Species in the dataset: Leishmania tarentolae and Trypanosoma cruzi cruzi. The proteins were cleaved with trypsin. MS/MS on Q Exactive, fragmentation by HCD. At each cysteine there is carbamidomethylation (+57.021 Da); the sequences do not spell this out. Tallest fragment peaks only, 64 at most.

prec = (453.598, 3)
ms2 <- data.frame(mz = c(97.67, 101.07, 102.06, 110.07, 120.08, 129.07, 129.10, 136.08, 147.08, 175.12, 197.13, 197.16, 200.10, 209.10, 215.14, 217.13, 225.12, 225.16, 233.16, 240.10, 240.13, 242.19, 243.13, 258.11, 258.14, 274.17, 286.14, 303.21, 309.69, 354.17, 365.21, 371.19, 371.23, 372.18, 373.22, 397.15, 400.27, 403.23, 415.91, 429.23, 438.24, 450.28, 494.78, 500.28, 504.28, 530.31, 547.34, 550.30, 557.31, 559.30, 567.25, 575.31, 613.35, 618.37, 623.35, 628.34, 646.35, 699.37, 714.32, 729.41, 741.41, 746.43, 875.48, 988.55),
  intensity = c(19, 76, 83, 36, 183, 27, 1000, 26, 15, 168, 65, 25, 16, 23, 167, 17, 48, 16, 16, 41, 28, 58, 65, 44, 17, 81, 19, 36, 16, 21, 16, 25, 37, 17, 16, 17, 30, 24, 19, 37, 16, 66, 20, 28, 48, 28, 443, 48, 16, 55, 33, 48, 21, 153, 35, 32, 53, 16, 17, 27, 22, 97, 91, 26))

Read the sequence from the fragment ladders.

The precursor sits at m/z 453.598 with charge 3+, so the neutral mass is 1357.772 Da.

y series, C-terminal residue first, counted from water plus a proton (19.018):
y1 175.12: +156.10 = R
y2 303.21: +128.09 = K
y3 450.28: +147.07 = F
y4 547.34: +97.06 = P
y5 618.37: +71.03 = A
y6 746.43: +128.06 = Q
y7 875.48: +129.05 = E
y8 988.55: +113.07 = L/I
MH+ minus the last y ion: 370.23 = a gap (residues unknown)

b series (read from the N-terminus; start 1.007, a proton):
b2 242.19: +241.18 = possibly K + L/I (order not shown)
b3 371.23: +129.04 = E
b5 613.35: +242.12 = possibly E + L/I, or K + N, or N + Q (order not shown)
b6 741.41: +128.06 = Q

The steps fix [gap 241.18]ELEQAPFKR, where a mass stands for residues that they leave open. Leu and Ile weigh the same, so both are written L.

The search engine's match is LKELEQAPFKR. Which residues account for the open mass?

241.18 Da is LK, whose residues add up to 241.179.
Its calculated mass is 1357.772 Da, and the precursor gives 1357.772.

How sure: 0.99
Annotation:
101.07 imm(Q)
102.06 imm(E)
120.08 imm(F)
175.12 y1
200.10 QA internal
215.14 EL-CO internal
217.13 y3-NH3++
225.12 EL-H2O internal
225.16 b2-NH3
240.10 EQ-H2O internal
240.13 KE-H2O internal
242.19 b2
243.13 EL internal
258.11 EQ internal
258.14 KE internal
274.17 y4++
303.21 y2
309.69 y5++
354.17 ELE-H2O internal
365.21 y6-NH3++
371.19 LEQ internal
371.23 b3
372.18 ELE internal
373.22 PFK internal
415.91 y10+++
429.23 y7-H2O++
438.24 y7++
450.28 y3
494.78 y8++
530.31 y4-NH3
547.34 y4
550.30 y9-H2O++
559.30 y9++
613.35 b5
618.37 y5
623.35 y10++
729.41 y6-NH3
741.41 b6
746.43 y6
875.48 y7
988.55 y8